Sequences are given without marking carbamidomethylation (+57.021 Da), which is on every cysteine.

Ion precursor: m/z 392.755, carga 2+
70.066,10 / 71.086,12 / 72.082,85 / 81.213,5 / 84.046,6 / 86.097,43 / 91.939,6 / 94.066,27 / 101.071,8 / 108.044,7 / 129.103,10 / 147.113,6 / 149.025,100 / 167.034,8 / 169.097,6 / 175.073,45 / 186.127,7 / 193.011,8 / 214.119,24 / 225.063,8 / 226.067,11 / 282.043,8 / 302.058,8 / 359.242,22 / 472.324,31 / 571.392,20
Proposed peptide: GGVVLAIR
P(correct): 90%
Bond coverage: 3 of 7
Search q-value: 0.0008
Residues whose order the peaks leave open: G1-V3, A6-R8
Peak assignments: 72.082 -> immonium V, 86.097 -> immonium L/I, 186.127 -> a3, 214.119 -> b3, 359.242 -> y3, 472.324 -> y4, 571.392 -> y5

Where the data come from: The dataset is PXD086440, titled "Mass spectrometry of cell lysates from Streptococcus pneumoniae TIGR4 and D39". Organisms in this study: Streptococcus pneumoniae TIGR4 and Streptococcus pneumoniae D39. Experimental condition: strain: TIGR4; genotype: wild type; material: cell lysate; extract: size-exclusion fractions 4-5, >10 kDa, SDS-PAGE band. Peptides were produced with trypsin as the protease. These spectra were measured on Q Exactive HF.